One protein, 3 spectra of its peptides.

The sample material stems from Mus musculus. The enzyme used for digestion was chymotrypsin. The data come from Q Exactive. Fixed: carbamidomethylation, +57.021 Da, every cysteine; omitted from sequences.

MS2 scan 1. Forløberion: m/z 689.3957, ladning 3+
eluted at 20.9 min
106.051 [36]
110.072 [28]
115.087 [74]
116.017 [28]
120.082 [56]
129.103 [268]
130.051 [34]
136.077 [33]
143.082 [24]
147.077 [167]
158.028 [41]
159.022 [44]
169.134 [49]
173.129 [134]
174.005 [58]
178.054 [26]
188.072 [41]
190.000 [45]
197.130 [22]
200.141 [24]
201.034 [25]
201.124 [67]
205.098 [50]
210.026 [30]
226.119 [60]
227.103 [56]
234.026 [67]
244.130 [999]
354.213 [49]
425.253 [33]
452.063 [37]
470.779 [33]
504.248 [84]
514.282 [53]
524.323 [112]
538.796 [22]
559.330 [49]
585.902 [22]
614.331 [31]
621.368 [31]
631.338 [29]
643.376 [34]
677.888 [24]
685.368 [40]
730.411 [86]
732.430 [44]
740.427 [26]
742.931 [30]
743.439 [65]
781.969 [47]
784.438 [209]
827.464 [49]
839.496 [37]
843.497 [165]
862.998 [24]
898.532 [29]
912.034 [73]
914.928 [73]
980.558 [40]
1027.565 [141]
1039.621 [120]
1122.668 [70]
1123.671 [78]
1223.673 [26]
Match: SLSQSKVLPVPQKAVPYPQ (99%)
Explained peaks:
  130.051 y1-NH3
  136.077 Imm-Y
  147.077 y1
  169.134 internal PV-CO
  173.129 a2
  197.130 internal PV
  200.141 internal KA
  201.124 b2
  226.119 y2-H2O
  227.103 y2-NH3
  244.130 y2
  354.213 internal PQK
  425.253 internal PQKA
  470.779 b9(2+)
  504.248 y4
  514.282 y9(2+)
  524.323 internal PQKAV
  631.338 b6
  730.411 b7
  732.430 b14(2+)
  781.969 b15(2+)
  843.497 b8
  912.034 b17(2+)
  1027.565 y9
  1039.621 b10
  1223.673 y11

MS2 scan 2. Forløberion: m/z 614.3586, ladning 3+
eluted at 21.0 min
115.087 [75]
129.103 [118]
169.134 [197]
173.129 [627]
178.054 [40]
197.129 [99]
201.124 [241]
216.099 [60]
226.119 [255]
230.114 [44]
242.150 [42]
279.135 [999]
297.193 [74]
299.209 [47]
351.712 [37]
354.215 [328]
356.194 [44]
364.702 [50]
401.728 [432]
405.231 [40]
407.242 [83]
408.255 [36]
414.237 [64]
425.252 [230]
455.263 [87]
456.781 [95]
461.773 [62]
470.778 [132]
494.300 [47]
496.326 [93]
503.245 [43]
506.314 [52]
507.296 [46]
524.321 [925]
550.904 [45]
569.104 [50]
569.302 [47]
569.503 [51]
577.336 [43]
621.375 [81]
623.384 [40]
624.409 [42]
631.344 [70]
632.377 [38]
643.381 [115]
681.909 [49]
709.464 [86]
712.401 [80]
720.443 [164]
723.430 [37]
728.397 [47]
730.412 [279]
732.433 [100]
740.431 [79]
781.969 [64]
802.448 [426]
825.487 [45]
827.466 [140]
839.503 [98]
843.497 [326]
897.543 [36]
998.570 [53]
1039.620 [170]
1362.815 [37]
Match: SLSQSKVLPVPQKAVPY (99%)
Explained peaks:
  169.134 internal PV-CO
  173.129 a2
  197.129 internal PV
  201.124 b2
  216.099 internal SQ
  226.119 internal PQ
  279.135 y2
  299.209 internal KAV
  354.215 internal PQK
  401.728 y7(2+)
  425.252 internal PQKA
  461.773 b9-H2O(2+)
  470.778 b9(2+)
  503.245 b5
  524.321 internal PQKAV
  577.336 y5
  621.375 internal PVPQKA
  631.344 b6
  712.401 b7-H2O
  723.430 b14-H2O(2+)
  730.412 b7
  732.433 b14(2+)
  781.969 b15(2+)
  802.448 y7
  825.487 b8-H2O
  843.497 b8
  998.570 y9
  1039.620 b10

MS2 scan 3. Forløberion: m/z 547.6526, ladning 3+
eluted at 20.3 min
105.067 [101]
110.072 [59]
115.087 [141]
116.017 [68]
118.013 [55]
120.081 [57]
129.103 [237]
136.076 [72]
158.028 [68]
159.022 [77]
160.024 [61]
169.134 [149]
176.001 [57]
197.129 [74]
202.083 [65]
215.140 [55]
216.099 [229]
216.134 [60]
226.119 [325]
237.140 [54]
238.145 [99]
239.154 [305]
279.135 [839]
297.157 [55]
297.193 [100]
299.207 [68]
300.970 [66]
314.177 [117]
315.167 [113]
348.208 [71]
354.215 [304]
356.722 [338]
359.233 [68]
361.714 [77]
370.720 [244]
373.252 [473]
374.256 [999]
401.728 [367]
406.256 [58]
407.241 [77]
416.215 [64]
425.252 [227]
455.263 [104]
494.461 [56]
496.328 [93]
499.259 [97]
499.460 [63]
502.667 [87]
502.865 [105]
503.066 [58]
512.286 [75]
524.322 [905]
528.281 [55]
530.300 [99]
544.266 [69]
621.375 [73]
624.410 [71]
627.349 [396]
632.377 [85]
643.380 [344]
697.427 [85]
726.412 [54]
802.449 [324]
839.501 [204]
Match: SQSKVLPVPQKAVPY (99%)
Explained peaks:
  136.076 Imm-Y
  216.099 b2
  279.135 y2
  299.207 internal KAV
  354.215 internal PQK
  361.714 b7-H2O(2+)
  370.720 b7(2+)
  401.728 y7(2+)
  425.252 internal PQKA
  512.286 b5-H2O
  524.322 internal PQKAV
  530.300 b5
  621.375 internal PVPQKA
  632.377 b12(2+)
  643.380 b6
  802.449 y7
  839.501 b8

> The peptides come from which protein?
Beta-casein (CSN2, P02666, Bos taurus).

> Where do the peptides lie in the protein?
SLSQSKVLPVPQKAVPY (179-195), SLSQSKVLPVPQKAVPYPQ (179-197), SQSKVLPVPQKAVPY (181-195).

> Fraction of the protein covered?
19 of 224 residues (8%).